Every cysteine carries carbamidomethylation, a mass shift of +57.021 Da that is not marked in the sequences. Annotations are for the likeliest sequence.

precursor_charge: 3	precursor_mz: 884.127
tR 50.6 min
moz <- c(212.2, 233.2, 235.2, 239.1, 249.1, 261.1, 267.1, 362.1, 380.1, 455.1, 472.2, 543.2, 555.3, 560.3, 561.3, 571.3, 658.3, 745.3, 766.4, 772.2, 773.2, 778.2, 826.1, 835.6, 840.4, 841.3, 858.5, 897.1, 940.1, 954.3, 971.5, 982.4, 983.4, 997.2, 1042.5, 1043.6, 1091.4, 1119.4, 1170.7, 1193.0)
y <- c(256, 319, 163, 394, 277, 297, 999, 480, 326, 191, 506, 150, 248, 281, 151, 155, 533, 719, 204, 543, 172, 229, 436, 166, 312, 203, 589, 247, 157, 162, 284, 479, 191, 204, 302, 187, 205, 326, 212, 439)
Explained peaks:
y4: 472.2
y5: 571.3
y7: 745.3
y8: 858.5
y9: 971.5
y10: 1042.5
y11: 1170.7
y14++: 766.4
y17++: 940.1
y21++: 1193.0
b2: 267.1
b3: 380.1
b4: 543.2
b6: 772.2
b8: 982.4
b9: 1119.4
b9++: 560.3
b14++: 840.4
b15++: 897.1
b2-H2O: 249.1
b3-H2O: 362.1
a2: 239.1
a9: 1091.4
b5 or y6: 658.3
b22+++ or y15-H2O++: 826.1
y18++ or b17++: 997.2
b6 isotope: 773.2
b8 isotope: 983.4
y10 isotope: 1043.6
Candidate peptides:
#1 HELYDNPLHPYTQALLSSVPVTR	very high
Modified residues: none; Chemical formula: C120H184N32O36; Theoretical neutral mass: 2649.3551 Da; Matched intensity: 81%; Bonds covered: 13 of 22; Protein: Oligopeptide transport ATP-binding protein AppF (appF, P42065); Location: 246-268; Species: Bacillus subtilis; Residues whose order the peaks leave open: H1-E2, D5-N6, P7-L8, P10-T12, P20-R23

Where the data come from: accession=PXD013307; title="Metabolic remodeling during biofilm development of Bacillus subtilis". organism=Bacillus subtilis subsp. subtilis NCIB 3610 = ATCC 6051 = DSM 10. Sample conditions: strain: NCIB 3610; material: pellicle biofilm cells; time: 32 h. Digested with trypsin. Ions fragmented via HCD. Fragment m/z values are accurate only to about 0.5.